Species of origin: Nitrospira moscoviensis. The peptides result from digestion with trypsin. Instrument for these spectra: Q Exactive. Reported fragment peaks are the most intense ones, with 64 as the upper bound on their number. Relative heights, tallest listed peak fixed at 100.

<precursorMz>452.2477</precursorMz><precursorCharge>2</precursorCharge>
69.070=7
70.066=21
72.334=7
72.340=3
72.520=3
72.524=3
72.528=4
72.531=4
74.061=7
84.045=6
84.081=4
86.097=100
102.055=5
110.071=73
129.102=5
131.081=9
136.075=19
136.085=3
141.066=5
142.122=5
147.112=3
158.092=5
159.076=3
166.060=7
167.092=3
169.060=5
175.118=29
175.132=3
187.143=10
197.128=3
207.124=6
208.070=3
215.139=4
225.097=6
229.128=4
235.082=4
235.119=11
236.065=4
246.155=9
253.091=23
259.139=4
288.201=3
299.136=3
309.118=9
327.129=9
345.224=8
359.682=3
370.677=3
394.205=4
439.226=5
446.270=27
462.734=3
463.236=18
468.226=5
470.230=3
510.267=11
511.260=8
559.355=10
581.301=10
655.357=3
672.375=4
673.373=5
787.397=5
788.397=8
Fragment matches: y1 175.118 | y2 246.155 | y3 345.224 | y4 446.270 | y5 559.355 | y1-17 158.092 | y2-17 229.128 | b2-18 169.060 | b4-18 327.129 | a1 102.055 | a2 159.076 | imm(T) 74.061 | imm(E-18) 84.045 | imm(L/I) 86.097
Proposed peptides:
1. EGGTLTVAR	0.99
Molecular formula: C37H66N12O14; Monoisotopic mass: 902.4821 Da; Error: -1.4 ppm; Explained intensity: 37%; Cleavages seen: 5 of 8; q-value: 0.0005; Residues the ladder does not order: E1-T4